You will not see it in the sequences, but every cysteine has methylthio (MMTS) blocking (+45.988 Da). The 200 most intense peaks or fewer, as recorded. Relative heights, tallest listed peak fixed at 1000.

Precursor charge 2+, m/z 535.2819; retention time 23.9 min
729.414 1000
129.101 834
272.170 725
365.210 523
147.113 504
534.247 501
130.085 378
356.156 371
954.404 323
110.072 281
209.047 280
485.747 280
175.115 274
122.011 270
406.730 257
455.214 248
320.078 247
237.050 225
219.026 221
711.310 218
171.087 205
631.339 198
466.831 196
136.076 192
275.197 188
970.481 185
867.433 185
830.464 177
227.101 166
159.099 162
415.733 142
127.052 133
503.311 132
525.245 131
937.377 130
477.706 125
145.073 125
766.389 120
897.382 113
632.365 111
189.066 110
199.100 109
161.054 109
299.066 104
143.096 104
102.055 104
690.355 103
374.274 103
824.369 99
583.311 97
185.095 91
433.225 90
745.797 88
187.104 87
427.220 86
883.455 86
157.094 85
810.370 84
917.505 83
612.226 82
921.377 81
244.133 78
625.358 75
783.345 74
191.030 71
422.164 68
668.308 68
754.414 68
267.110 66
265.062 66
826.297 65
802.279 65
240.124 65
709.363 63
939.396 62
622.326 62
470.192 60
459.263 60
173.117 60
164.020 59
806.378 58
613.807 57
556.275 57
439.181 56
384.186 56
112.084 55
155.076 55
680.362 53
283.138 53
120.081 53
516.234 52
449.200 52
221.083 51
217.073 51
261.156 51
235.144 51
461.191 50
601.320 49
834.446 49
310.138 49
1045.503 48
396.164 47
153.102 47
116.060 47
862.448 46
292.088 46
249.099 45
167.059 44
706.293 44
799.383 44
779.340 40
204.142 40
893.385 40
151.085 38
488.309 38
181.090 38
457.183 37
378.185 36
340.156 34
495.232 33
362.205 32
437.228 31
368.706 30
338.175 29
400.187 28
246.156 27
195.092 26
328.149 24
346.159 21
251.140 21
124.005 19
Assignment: VSEEHEVIK
How sure: 0.99
PTMs: none | Chemical formula: C46H76N12O17 | Mass error: +3.8 ppm | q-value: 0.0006
Peak labels: 102.055: imm. E | 110.072: imm. H | 129.101: y1-H2O | 130.085: y1-NH3 | 147.113: y1 | 187.104: b2 | 356.156: b6^2 | 368.706: y6-H2O^2 | 433.225: y7-H2O^2 | 485.747: y8^2 | 488.309: y4 | 625.358: y5 | 711.310: b6 | 754.414: y6 | 810.370: b7 | 883.455: y7 | 970.481: y8
Probably co-isolated: CSTPEEVKK (2+), giving 374.274: y3 | 632.365: y5 | 729.414: y6 | 830.464: y7

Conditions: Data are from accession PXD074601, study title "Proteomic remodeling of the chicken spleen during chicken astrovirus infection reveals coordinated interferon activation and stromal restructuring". The biological source of the sample is Gallus gallus. Proteolytic enzyme: trypsin. Spectrometer: Q Exactive.